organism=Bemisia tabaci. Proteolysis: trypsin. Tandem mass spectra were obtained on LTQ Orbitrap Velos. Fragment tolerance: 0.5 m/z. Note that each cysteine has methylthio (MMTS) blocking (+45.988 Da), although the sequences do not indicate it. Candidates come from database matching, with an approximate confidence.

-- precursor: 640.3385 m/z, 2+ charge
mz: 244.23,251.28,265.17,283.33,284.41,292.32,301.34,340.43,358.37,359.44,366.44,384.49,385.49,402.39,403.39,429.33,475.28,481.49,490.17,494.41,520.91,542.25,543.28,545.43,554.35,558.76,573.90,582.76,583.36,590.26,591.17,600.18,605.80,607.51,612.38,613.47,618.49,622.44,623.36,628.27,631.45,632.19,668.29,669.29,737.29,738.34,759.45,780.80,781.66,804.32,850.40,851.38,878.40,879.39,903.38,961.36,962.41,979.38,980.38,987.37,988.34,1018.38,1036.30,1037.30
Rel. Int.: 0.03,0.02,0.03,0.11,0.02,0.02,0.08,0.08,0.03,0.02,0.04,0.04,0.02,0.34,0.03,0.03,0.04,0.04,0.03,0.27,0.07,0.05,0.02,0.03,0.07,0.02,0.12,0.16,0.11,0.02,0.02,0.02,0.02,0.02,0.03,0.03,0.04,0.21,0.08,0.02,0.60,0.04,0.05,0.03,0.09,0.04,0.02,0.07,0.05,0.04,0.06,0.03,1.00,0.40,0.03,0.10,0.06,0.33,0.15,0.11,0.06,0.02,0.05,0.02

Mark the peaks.
y(2) +PK (244.23), y(3) +N (358.37), y(5) +FY (668.29), y(7) +PL (878.40), y(8) +T (979.38), y(10)(2+) +GK (582.76), b(3) +DGK (301.34), b(4) +T (402.39), b(6) +PL (612.38), b(7) +F (759.45), y(3)-H2O (340.43), y(10)-H2O(2+) (573.90), b(3)-H2O (283.33), p-H2O(2+) (631.45), b(4) 13C (403.39), y(7) 13C (879.39), y(8) 13C (980.38)

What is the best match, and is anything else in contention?
DGKTPLFYNPK (99%)

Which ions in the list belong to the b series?
b3, b4, b6 and b7.

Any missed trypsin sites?
Yes, 1; the enzyme did not cut after K3.